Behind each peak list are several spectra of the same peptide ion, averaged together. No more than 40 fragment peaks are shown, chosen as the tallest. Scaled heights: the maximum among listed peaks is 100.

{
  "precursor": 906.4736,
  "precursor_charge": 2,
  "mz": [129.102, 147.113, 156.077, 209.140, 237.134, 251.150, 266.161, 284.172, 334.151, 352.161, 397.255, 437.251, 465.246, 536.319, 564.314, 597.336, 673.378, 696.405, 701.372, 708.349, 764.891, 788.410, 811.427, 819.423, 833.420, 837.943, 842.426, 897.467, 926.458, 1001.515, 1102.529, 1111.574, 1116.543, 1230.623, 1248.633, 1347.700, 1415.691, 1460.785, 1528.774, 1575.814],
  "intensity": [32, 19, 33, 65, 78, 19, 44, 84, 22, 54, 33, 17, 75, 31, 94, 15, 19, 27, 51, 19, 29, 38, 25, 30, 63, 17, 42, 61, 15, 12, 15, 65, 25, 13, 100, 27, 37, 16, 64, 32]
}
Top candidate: HVDLVHGKDDVAELHK - firm
PTMs: none
Backbone bonds with an ion: 13 of 15
Taxon: Escherichia coli
Peak assignments: 129.102 is y1-H2O; 147.113 is y1; 209.140 is a2; 237.134 is b2; 251.150 is int. LH; 266.161 is y2-H2O; 284.172 is y2; 334.151 is b3-H2O; 352.161 is b3; 397.255 is y3; 437.251 is a4; 465.246 is b4; 536.319 is a5; 564.314 is b5; 597.336 is y5; 673.378 is a6; 696.405 is y6; 701.372 is b6; 708.349 is b13++; 764.891 is b14++; 788.410 is y14++; 811.427 is y7; 833.420 is b15++; 837.943 is y15++; 897.467 is precursor-H2O++; 926.458 is y8; 1001.515 is b9; 1111.574 is y10; 1116.543 is b10; 1230.623 is y11-H2O; 1248.633 is y11; 1347.700 is y12; 1415.691 is b13; 1460.785 is y13; 1528.774 is b14; 1575.814 is y14

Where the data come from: Sample origin: Escherichia coli. The fragmentation method was HCD.